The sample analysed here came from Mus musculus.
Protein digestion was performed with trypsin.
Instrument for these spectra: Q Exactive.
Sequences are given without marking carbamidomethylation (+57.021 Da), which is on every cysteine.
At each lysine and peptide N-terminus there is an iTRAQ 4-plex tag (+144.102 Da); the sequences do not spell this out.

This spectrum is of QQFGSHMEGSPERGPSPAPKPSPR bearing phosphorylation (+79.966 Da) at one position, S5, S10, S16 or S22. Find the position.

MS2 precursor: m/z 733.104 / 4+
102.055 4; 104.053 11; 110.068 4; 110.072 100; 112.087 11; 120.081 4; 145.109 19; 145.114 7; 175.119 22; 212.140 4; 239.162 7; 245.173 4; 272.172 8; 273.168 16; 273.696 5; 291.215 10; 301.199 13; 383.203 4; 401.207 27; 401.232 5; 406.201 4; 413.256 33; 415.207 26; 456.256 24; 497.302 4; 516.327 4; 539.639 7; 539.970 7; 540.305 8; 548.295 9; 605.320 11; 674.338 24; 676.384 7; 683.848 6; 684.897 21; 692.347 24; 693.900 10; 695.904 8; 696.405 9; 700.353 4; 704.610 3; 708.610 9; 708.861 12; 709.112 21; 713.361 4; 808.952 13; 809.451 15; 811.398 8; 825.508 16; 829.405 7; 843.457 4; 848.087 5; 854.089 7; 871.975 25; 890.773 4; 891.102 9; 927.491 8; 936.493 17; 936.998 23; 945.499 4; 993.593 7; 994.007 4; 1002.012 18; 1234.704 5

It is S10, and not S5, that fits b6++ at 415.207, b5 at 692.347 and b6 at 829.405. Modification at S10 explains y14+++ at 539.639, y12++ at 695.904 and y14++ at 808.952; modification at S16 does not. Evidence: y6++ at 413.256, y4 at 456.256 and y6 at 825.508. Fits S10. Does not fit S22. The site of modification is S10; the peptide is QQFGSHMEGS[Phospho]PERGPSPAPKPSPR.

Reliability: almost certain, 99%
Fragment ions:
immonium E	102.06
immonium M	104.05
immonium H	110.07
immonium R-NH3	112.09
immonium F	120.08
tag ion	145.11
y1	175.12
a1	245.17
y2	272.17
b1	273.17
int(PER)	383.20
b6-H2O++	406.20
y6++	413.26
b6++	415.21
y4	456.26
y8++	497.30
y14+++	539.64
y14+++ M+1	539.97
y14+++ M+2	540.31
b3	548.30
b4	605.32
b5-H2O	674.34
b5	692.35
y12++	695.90
y12++ M+1	696.41
parent-H3PO4++++	708.61
parent-H3PO4++++ M+1	708.86
parent-H3PO4++++ M+2	709.11
y14++	808.95
y14++ M+1	809.45
b6-H2O	811.40
y6	825.51
b6	829.41
y15-H3PO4++	843.46
y16-H3PO4++	871.98
y17-H3PO4++	936.49
y17-H3PO4++ M+1	937.00
y8	993.59
y18-H3PO4++	1002.01
y11	1234.70